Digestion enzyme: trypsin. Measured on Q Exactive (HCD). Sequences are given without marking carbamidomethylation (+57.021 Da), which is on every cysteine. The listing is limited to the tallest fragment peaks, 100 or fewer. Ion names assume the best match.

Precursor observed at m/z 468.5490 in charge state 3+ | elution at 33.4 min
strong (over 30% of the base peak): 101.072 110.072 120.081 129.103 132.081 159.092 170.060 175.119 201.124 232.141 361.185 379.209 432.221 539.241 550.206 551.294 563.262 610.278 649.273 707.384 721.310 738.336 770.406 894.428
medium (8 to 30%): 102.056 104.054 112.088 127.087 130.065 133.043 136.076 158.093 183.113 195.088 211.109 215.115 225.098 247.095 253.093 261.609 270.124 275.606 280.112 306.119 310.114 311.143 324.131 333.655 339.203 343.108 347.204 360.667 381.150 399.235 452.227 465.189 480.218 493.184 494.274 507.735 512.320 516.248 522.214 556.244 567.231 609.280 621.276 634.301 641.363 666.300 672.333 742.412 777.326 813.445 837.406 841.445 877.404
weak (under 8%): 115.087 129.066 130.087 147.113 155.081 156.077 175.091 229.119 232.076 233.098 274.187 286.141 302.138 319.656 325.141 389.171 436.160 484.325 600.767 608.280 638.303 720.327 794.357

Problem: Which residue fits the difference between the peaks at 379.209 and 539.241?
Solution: The gap is 160.032, which matches cysteine (C) with carbamidomethylation, residue mass 160.031.

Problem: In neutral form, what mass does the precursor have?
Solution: With 1.00728 as the proton mass, (m/z − 1.00728) × 3 = 1402.625 Da.

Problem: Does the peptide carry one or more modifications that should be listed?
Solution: No.

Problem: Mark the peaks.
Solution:
  175.12 y1
  232.14 y2
  379.21 y3
  539.24 y4
  270.12 y4(2+)
  610.28 y5
  738.34 y6
  837.41 y7
  894.43 y8
  516.25 y9(2+)
  609.28 y11(2+)
  567.23 b5
  666.30 b6
  333.66 b6(2+)
  794.36 b7
  158.09 y1-17
  215.12 y2-17
  522.21 y4-17
  261.61 y4-17(2+)
  721.31 y6-17
  877.40 y8-17
  507.74 y9-17(2+)
  600.77 y11-17(2+)
  777.33 b7-17
  389.17 b7-17(2+)
  638.30 a6
  310.11 int(DHG)
  324.13 int(ADH)
  381.15 int(ADHG)
  101.07 imm. Q
  110.07 imm. H
  112.09 imm. R-17
  120.08 imm. F
  133.04 imm. C(cam)
  159.09 imm. W

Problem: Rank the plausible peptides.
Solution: WADHGVQACFGR
Confidence in the match: almost certain, 99%